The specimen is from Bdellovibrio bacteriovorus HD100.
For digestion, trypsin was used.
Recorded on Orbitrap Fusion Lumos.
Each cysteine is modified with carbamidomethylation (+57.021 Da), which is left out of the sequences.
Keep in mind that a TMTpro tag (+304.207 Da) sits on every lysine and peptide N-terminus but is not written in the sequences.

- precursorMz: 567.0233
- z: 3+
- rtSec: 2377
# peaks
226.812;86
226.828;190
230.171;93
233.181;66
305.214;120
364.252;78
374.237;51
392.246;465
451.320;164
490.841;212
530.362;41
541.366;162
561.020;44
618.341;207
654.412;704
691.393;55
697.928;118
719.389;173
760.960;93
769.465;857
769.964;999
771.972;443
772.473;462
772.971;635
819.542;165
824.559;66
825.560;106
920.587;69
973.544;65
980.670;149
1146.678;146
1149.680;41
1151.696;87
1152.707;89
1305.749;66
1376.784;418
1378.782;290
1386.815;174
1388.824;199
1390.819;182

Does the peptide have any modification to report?
No modification to report.

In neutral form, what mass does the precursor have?
Subtract 1.00728 from the m/z and multiply the result by 3: 1698.048 Da.

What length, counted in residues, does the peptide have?
7 residues in total.

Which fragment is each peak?
y1: 451.320
y3: 980.670
y3++: 490.841
y4++: 541.366
y6++: 654.412
b1: 392.246
b3: 618.341
b4: 719.389
a1: 364.252
a4: 691.393
precursor-H2O+++: 561.020
whole tag: 305.214

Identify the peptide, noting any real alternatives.
SPETPKK (0.98)